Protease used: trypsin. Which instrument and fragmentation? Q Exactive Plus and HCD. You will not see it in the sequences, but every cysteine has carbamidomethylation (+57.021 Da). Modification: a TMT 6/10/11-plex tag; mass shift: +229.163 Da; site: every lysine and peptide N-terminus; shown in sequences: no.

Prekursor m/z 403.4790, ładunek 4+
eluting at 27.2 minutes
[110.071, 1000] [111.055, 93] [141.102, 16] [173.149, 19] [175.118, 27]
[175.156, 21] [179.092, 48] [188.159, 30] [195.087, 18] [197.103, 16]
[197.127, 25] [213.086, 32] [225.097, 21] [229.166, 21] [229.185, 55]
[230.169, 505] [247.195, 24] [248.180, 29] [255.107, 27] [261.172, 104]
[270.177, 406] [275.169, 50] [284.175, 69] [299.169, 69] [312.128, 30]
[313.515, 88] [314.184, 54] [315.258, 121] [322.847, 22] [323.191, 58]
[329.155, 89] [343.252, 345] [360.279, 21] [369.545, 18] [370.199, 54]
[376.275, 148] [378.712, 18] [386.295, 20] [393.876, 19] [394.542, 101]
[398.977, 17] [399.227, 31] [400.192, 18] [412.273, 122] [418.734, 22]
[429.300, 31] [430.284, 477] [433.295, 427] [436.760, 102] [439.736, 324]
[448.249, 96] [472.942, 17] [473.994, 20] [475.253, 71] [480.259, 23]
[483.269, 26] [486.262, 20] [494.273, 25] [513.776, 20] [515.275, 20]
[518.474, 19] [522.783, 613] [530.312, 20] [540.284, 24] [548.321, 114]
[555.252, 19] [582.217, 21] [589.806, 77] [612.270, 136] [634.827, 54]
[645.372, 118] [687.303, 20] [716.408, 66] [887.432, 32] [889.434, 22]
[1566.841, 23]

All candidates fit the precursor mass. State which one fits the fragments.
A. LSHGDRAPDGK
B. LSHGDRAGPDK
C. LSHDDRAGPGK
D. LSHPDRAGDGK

Option: A; peptide: LSHGDRAPDGK.

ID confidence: 99%
Interpreted peaks:
  110.07 Imm-H
  195.09 internal-HG
  197.10 internal-SH-CO
  213.09 internal-PD
  225.10 internal-SH
  230.17 cleaved tag
  275.17 b(3)-H2O++
  284.18 b(3)++
  299.17 b(6)+++
  314.18 y(4)-H2O++
  315.26 a(1)
  322.85 b(7)+++
  323.19 y(4)++
  329.16 internal-GDR
  343.25 b(1)
  370.20 b(5)++
  376.28 y(1)
  394.54 y(9)+++
  398.98 precursor-H2O++++
  399.23 precursor-H2O++++ 13C
  400.19 internal-GDRA
  412.27 b(2)-H2O
  430.28 b(2)
  433.30 y(2)
  436.76 y(6)++
  439.74 b(6)-NH3++
  448.25 b(6)++
  475.25 b(7)-NH3++
  494.27 y(7)++
  513.78 y(8)-H2O++
  522.78 y(8)++
  530.31 y(3)-H2O
  548.32 y(3)
  589.81 b(9)++
  634.83 y(10)++
  645.37 y(4)
  716.41 y(5)